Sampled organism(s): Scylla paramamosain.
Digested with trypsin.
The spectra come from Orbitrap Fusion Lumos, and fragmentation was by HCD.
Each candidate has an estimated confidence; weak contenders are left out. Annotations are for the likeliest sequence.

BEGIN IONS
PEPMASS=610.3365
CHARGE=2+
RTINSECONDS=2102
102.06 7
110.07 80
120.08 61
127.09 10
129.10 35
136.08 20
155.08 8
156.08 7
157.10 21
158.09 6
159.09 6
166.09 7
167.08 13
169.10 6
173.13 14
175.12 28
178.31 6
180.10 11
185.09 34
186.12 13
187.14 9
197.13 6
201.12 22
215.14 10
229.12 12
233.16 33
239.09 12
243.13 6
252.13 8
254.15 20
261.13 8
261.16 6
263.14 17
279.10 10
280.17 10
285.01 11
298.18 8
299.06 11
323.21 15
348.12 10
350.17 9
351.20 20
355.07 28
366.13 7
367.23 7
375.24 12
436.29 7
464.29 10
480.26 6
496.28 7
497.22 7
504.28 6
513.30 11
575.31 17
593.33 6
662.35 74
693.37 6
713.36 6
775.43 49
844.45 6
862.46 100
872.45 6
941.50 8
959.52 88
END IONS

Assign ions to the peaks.
862.46	y8+
959.52	y9+
662.35	y6+
120.08	imm F
775.43	y7+
185.09	internal PS
233.16	a2+
175.12	y1+
201.12	internal SI
157.10	internal PS-CO
575.31	y5+
173.13	internal SI-CO
167.08	internal PS-H2O
375.24	y3+
280.17	internal PSI-H2O
941.50	y9-H2O+
298.18	internal PSI
102.06	imm E
480.26	y9++
844.45	y8-H2O+
261.16	b2+
504.28	y4+
158.09	y1-NH3+

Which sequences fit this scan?
  IFPSISAETVR 99%

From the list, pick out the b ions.
b2.

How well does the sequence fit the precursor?
Error in ppm: -2.0 (calculated m/z 610.3377).